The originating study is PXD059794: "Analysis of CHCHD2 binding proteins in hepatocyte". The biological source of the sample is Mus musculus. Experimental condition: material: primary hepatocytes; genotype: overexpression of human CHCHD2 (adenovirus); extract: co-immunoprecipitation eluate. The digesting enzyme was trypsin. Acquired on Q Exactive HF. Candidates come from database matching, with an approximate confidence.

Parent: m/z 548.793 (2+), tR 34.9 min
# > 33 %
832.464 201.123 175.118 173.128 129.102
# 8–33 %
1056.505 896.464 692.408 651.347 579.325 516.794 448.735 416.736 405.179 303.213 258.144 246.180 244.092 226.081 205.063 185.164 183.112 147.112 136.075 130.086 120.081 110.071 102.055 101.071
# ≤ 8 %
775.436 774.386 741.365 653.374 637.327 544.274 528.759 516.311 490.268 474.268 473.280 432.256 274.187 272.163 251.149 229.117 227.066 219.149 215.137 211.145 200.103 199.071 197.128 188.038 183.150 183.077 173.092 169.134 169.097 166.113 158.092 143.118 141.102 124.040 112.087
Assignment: SLGM[+15.9949]IFEKR
Reliability: almost certain
Close rivals: none found
Molecular formula: C48H81N13O14S
Bonds covered: 7 of 8
Source protein: Ornithine transcarbamylase, mitochondrial (Otc, P11725)
Protein positions: 81-89
Protein's organism: Mus musculus
Residues whose order the peaks leave open: S1-L2
Annotated peaks: 175.12 -> y1, 303.21 -> y2, 432.26 -> y3, 579.33 -> y4, 692.41 -> y5, 896.46 -> y7, 448.74 -> y7²⁺, 201.12 -> b2, 258.14 -> b3, 405.18 -> b4, 158.09 -> y1-NH3, 832.46 -> y7-CH4SO, 416.74 -> y7-CH4SO²⁺, 183.11 -> b2-H2O, 173.13 -> a2, 516.79 -> prec-CH4SO²⁺, 205.06 -> internal GM[+15.9949], 102.06 -> E immonium, 112.09 -> R-NH3 immonium, 120.08 -> F immonium